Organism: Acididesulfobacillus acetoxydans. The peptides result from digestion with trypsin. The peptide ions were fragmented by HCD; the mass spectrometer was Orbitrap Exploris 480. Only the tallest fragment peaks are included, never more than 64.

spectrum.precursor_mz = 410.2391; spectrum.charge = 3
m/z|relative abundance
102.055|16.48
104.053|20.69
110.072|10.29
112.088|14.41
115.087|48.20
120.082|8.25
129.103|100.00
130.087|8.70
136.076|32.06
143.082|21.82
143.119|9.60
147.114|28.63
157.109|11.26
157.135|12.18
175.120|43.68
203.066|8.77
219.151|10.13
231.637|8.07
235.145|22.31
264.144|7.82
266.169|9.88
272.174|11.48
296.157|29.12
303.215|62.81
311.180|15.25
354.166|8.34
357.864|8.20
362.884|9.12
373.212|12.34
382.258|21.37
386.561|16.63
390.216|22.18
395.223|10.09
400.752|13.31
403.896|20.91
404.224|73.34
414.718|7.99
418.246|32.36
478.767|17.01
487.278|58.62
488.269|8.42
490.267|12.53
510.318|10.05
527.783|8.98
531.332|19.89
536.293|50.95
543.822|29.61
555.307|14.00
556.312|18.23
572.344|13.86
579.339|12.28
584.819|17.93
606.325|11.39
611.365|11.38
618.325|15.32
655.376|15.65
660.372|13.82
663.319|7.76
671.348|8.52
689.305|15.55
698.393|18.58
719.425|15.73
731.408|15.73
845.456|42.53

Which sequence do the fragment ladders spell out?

For the precursor at m/z 410.2391 in charge state 3+, the neutral mass is 1227.695 Da.

y series, read from the C-terminus, starting from water plus a proton (19.018):
y1 175.120: +156.102 = R
y2 303.215: +128.095 = K
y3 418.246: +115.031 = D
y4 531.332: +113.086 = L/I
y5 660.372: +129.040 = E
y6 731.408: +71.036 = A
y7 845.456: +114.048 = N
Delta (MH+ - last y): 383.25 = an open gap

Reading the b ions from the N-terminus, with a proton (1.007) as the start:
b2 143.082: +142.075 = tentatively A + A
b ion 698.393: +555.311 = an open gap

Across the two ladders, b 143.082 to the complement of y 845.456: 241.17 = a gap, perhaps K + L/I

That gives <gap 142.075><gap 241.17>NAELDKR; these steps do not settle the rest. L is written for L/I.

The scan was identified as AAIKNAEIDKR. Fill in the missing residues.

The gap of 142.075 is AA, calculated 142.074.
The gap of 241.17 is IK, calculated 241.179.
Total: 1227.694 Da calculated, 1227.695 Da from the precursor.

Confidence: firm
Peak assignments: 102.055 E immonium | 112.088 R-NH3 immonium | 115.087 a2 | 143.082 b2 | 157.109 y1-H2O | 175.120 y1 | 266.169 y4 2+ | 303.215 y2 | 362.884 y9 3+ | 386.561 y10 3+ | 414.718 y7-NH3 2+ | 418.246 y3 | 478.767 y8-NH3 2+ | 487.278 y8 2+ | 531.332 y4 | 543.822 y9 2+ | 579.339 y10 2+ | 660.372 y5 | 698.393 b7 | 731.408 y6 | 845.456 y7